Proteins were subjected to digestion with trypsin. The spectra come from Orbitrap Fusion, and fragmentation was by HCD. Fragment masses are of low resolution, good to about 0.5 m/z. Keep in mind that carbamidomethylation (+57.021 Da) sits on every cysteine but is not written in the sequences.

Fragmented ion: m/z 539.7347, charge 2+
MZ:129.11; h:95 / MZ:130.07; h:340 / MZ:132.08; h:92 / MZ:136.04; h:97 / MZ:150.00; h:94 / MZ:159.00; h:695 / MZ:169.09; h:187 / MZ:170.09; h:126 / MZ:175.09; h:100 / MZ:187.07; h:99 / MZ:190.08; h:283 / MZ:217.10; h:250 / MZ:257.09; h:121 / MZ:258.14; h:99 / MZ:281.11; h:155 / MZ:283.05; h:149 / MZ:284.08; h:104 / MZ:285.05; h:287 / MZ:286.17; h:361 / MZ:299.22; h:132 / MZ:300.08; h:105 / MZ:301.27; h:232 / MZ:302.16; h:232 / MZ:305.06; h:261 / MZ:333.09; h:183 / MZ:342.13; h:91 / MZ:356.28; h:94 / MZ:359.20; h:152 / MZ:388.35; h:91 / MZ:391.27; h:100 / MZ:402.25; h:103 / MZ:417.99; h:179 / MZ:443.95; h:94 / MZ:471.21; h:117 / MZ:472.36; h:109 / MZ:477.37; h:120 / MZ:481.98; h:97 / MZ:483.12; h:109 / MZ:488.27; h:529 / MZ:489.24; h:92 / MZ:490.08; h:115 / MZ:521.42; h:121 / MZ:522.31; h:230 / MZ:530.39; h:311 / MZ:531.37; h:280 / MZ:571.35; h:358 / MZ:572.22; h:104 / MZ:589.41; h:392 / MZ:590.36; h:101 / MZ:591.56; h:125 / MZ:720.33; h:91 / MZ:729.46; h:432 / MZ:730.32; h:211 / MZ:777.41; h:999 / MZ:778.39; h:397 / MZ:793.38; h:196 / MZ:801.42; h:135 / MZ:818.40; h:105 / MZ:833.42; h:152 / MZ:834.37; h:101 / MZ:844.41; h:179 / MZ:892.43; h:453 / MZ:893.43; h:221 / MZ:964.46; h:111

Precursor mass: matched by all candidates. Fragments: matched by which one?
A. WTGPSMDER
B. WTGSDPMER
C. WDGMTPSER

Option C. Number of matched b and y ions: 2 for A, 2 for B and 11 for C.

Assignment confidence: 0.99
Annotation: 175.09 is y1 | 286.17 is y2-H2O or y5-H2O²⁺ | 302.16 is b2 | 359.20 is b3 | 391.27 is y3 | 471.21 is y4-NH3 | 488.27 is y4 | 489.24 is y4+i | 530.39 is prec-H2O²⁺ | 589.41 is y5 | 590.36 is y5+i | 720.33 is y6 | 777.41 is y7 | 778.39 is y7+i | 892.43 is y8 | 893.43 is y8+i